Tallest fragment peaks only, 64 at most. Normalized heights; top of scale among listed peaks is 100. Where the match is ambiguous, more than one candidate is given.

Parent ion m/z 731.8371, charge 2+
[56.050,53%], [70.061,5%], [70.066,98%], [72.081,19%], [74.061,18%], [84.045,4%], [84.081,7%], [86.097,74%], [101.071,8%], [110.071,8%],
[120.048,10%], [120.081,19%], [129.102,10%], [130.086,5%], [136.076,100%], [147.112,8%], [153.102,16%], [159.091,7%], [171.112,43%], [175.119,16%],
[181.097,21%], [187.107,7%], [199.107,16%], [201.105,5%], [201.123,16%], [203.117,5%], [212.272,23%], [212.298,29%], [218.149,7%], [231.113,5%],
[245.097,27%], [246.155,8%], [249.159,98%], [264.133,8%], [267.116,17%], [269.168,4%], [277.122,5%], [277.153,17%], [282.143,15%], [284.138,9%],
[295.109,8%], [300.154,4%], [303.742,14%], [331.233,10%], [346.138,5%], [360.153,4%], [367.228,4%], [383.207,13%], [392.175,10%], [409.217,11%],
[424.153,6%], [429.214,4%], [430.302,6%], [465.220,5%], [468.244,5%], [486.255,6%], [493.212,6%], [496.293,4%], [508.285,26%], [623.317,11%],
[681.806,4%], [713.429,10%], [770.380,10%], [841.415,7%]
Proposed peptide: TPM[+15.9949]FEAFDVYAR
Match probability: 0.99
Next best: none
Modifications: oxidation on M3 | Molecular formula: C67H95N15O20S | Precursor mass error: -0.1 ppm | Matched intensity: 48% | Bond coverage: 10 of 11 | Species: Fructobacillus tropaeoli | Precursor neutral mass: 1461.660 Da
Peak annotations:
[56.050,53%] "unknown", [70.061,5%] "unknown", [70.066,98%] "immonium P", [72.081,19%] "immonium V", [74.061,18%] "a1", [84.045,4%] "immonium E-H2O", [84.081,7%] "unknown", [86.097,74%] "unknown", [101.071,8%] "unknown", [110.071,8%] "unknown",
[120.048,10%] "unknown", [120.081,19%] "immonium F", [129.102,10%] "unknown", [130.086,5%] "unknown", [136.076,100%] "immonium Y", [147.112,8%] "unknown", [153.102,16%] "unknown", [159.091,7%] "unknown", [171.112,43%] "a2", [175.119,16%] "y1",
[181.097,21%] "b2-H2O", [187.107,7%] "unknown", [199.107,16%] "b2", [201.105,5%] "unknown", [201.123,16%] "unknown", [203.117,5%] "unknown", [212.272,23%] "unknown", [212.298,29%] "unknown", [218.149,7%] "unknown", [231.113,5%] "unknown",
[245.097,27%] "internal PM[+15.9949]", [246.155,8%] "y2", [249.159,98%] "unknown", [264.133,8%] "unknown", [267.116,17%] "internal M[+15.9949]F-CO", [269.168,4%] "unknown", [277.122,5%] "unknown", [277.153,17%] "unknown", [282.143,15%] "b3-CH4SO", [284.138,9%] "unknown",
[295.109,8%] "internal M[+15.9949]F", [300.154,4%] "unknown", [303.742,14%] "unknown", [331.233,10%] "unknown", [346.138,5%] "b3", [360.153,4%] "unknown", [367.228,4%] "unknown", [383.207,13%] "unknown", [392.175,10%] "unknown", [409.217,11%] "y3",
[424.153,6%] "internal M[+15.9949]FE", [429.214,4%] "b4-CH4SO", [430.302,6%] "unknown", [465.220,5%] "unknown", [468.244,5%] "unknown", [486.255,6%] "unknown", [493.212,6%] "b4", [496.293,4%] "unknown", [508.285,26%] "y4", [623.317,11%] "y5",
[681.806,4%] "unknown", [713.429,10%] "unknown", [770.380,10%] "y6", [841.415,7%] "y7"

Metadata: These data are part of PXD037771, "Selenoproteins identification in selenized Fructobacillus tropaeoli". The analysed material came from Fructobacillus tropaeoli. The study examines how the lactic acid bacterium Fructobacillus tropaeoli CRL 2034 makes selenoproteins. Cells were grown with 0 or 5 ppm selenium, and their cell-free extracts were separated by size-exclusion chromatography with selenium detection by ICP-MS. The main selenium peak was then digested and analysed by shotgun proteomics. Conditions of this sample: strain: CRL 2034; material: cell-free extract; medium: MRSf; time: 24 h growth; extract: size-exclusion chromatography selenium peak fraction, trypsin digest. The peptides come from proteins digested with trypsin. The spectra come from Q Exactive HF, and fragmentation was by HCD.